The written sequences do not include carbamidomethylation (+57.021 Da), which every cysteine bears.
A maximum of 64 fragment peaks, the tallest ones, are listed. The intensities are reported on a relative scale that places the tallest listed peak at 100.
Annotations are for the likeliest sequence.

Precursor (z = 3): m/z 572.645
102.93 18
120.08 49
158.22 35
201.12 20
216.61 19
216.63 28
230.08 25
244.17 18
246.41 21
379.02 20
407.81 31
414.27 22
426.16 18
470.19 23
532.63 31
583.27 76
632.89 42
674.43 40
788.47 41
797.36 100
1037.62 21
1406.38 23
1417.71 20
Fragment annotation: 244.17 is y2, 414.27 is y4, 674.43 is y6, 788.47 is y7, 470.19 is b4-H2O, 583.27 is b5-H2O, 797.36 is b7-H2O, 120.08 is immonium F
Sequences that fit:
  EDDKIVDLNFLIGPK, probability 90%
Modifications: none
Matched intensity: 50%
Backbone bonds with an ion: 4 of 14
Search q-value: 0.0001
From protein: General transcription and DNA repair factor IIH helicase/translocase subunit XPB (ERCC3, P19447)
Position in protein: 473-487
Taxon: Homo sapiens
Observed mass: 1714.913 Da
Order not shown by the fragments: E1-L8, F10-L11, I12-G13, P14-K15

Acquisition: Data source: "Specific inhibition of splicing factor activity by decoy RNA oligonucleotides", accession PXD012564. Sample source (organism): Homo sapiens. The sample: strain: HEK293; material: nuclear extract; extract: biotinylated RNA oligonucleotide pull-down. For digestion, trypsin was used. Instrument of acquisition: Q Exactive. Processing: isotope clusters collapsed and converted to charge 1; other peaks left as measured.